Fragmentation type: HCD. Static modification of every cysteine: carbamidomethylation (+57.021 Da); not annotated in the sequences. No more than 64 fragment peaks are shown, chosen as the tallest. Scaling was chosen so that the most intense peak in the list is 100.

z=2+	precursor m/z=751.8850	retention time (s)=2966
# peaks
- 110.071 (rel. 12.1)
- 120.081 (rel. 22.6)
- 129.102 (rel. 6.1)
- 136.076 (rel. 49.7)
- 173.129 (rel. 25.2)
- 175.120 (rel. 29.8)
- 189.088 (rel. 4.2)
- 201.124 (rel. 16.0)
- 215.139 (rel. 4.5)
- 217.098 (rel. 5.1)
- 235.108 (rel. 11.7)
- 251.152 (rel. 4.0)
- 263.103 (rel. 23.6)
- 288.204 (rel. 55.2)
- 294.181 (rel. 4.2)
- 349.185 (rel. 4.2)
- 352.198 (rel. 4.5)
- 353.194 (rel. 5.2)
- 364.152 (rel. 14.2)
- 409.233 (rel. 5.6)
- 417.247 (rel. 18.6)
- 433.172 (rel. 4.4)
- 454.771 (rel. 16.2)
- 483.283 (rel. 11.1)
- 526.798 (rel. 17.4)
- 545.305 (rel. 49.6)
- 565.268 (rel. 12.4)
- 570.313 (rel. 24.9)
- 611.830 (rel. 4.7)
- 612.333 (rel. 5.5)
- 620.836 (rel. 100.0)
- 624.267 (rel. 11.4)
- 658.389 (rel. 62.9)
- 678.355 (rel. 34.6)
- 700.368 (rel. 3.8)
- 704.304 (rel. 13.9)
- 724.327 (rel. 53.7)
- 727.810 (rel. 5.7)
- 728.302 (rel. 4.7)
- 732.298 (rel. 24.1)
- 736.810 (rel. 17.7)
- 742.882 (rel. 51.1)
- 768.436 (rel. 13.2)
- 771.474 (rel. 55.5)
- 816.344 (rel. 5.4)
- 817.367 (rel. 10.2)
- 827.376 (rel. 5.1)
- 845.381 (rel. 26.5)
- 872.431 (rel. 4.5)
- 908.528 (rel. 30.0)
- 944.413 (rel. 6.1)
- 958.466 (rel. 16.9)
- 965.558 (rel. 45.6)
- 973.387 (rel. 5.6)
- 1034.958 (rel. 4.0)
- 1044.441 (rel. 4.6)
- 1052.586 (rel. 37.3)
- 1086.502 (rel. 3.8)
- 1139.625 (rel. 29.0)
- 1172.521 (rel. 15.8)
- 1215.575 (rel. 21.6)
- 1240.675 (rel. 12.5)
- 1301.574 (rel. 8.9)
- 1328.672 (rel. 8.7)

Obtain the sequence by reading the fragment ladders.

With a charge of 2+, the precursor at m/z 751.8850 amounts to 1501.755 Da as a neutral molecule.

In the y series, reading runs from the C-terminus and begins at water plus a proton (19.018):
y1 175.120: +156.102 = R
y2 288.204: +113.084 = L/I
y3 417.247: +129.043 = E
y4 545.305: +128.058 = Q
y5 658.389: +113.084 = L/I
y6 771.474: +113.085 = L/I
y7 908.528: +137.054 = H
y8 965.558: +57.030 = G
y9 1052.586: +87.028 = S
y10 1139.625: +87.039 = S
y11 1240.675: +101.050 = T
From the final y ion to the full peptide (MH+): 262.09 = tentatively D + F, or M + M, order unknown

b-ion ladder, read starting at the N-terminus, from a single proton (1.007):
b2 263.103: +262.096 = tentatively D + F, or M + M, order unknown
b3 364.152: +101.049 = T
b(n) 732.298: +368.146 = a stretch that the mass alone does not identify
b(n) 845.381: +113.083 = L/I
b(n) 958.466: +113.085 = L/I
b(n) 1215.575: +257.109 = tentatively A + W, or E + Q, order unknown
How far from the last b ion to MH+ minus water? 269.18 = tentatively L/I + R, order unknown

That gives {262.096}TSSGHLLQELR; these steps do not settle the rest. I and L are not distinguished.

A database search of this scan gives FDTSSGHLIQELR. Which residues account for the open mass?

262.096: FD, 262.095 by calculation
Whole peptide: calculated 1501.753 Da, measured 1501.755.

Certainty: 99%
Peaks accounted for:
  110.071 H immonium
  120.081 F immonium
  175.120 y1
  189.088 internal-TS
  235.108 a2
  251.152 internal-HL
  263.103 b2
  288.204 y2
  364.152 b3
  417.247 y3
  433.172 b4-H2O
  454.771 y7^2
  483.283 y8^2
  526.798 y9^2
  545.305 y4
  570.313 y10^2
  611.830 y11-H2O^2
  612.333 y11-NH3^2
  620.836 y11^2
  658.389 y5
  678.355 y12^2
  704.304 a7
  732.298 b7
  742.882 precursor-H2O^2
  771.474 y6
  827.376 b8-H2O
  845.381 b8
  908.528 y7
  958.466 b9
  965.558 y8
  1052.586 y9
  1139.625 y10
  1215.575 b11
  1240.675 y11